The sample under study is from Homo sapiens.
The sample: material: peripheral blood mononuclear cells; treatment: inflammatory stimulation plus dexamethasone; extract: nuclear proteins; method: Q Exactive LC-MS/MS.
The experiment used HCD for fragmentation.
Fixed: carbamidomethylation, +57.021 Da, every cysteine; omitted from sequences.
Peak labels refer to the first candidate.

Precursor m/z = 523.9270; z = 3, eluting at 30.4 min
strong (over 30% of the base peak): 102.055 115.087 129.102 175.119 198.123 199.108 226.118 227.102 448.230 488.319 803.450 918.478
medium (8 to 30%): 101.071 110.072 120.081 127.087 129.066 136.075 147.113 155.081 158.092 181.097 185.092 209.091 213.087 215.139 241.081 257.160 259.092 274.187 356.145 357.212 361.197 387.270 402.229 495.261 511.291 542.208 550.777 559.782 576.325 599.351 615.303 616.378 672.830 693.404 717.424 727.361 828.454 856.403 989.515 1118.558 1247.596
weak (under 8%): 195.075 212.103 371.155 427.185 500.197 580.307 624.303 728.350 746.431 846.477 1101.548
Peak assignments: y1 (175.119); b2 (226.118); y7 (803.450); a2 (198.123); y3 (448.230); immonium E (102.055); y8 (918.478); y9 (989.515); y10 (1118.558); y4 (576.325); int PEE (356.145); y7^2+ (402.229); y12^2+ (672.830); immonium Q (101.071); y11 (1247.596); int PEEAD (542.208); y10^2+ (559.782); b2-17 (209.091); y9^2+ (495.261); y2 (361.197); y1-17 (158.092); y11-18^2+ (615.303); y10-18^2+ (550.777); y6 (746.431); int PEEA (427.185); y11^2+ (624.303); y13-17^2+ (728.350)
Best match: PQPEEADGGLKSWR
Certainty: almost certain, 99%
Calculated monoisotopic mass: 1568.7583 Da | Share of listed intensity explained: 46% | Bonds covered: 11 of 13 | Neutral mass: 1568.759 Da | Order not shown by the fragments: P1-Q2, G9-L10